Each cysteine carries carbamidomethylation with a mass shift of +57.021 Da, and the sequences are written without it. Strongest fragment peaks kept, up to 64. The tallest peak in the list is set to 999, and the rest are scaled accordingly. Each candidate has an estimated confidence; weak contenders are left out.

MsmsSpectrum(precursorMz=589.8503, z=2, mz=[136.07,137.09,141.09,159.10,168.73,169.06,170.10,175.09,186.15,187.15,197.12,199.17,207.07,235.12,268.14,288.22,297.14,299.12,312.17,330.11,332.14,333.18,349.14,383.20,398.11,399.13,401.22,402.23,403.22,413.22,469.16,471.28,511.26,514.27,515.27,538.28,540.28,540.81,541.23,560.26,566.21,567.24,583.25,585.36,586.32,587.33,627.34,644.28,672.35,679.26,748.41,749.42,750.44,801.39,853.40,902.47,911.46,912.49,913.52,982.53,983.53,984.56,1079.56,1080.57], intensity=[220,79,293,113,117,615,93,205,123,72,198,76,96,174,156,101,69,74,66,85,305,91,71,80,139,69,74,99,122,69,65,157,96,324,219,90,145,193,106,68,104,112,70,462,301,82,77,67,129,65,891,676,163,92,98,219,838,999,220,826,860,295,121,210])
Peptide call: VPAYYALIIR - confident, 99%
Modifications: none
Calculated mass: 1177.6859 Da
Matched intensity: 41%
Bond coverage: 9 of 9
Source protein: ABC-1 (Tery_3296, Q10ZC0)
Neutral mass: 1177.686 Da
Residues the ladder does not order: none
What each peak is: 175.09: y1 | 288.22: y2 | 401.22: y3 | 514.27: y4 | 585.36: y5 | 748.41: y6 | 911.46: y7 | 982.53: y8 | 1079.56: y9 | 540.28: y9^2 | 197.12: b2 | 268.14: b3 | 383.20: y3-H2O | 413.22: b4-H2O | 169.06: a2 | 403.22: a4 | 566.21: a5 | 136.07: imm. Y

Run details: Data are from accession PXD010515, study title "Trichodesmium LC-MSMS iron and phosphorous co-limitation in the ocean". Sample origin: Trichodesmium erythraeum IMS101. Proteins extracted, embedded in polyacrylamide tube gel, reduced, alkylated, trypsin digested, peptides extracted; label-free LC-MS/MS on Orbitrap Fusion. Experimental condition: strain: IMS101. The digest was prepared with trypsin. The mass spectrometer used for acquisition was Orbitrap Fusion. Low-resolution MS/MS; allow 0.5 m/z on fragment masses.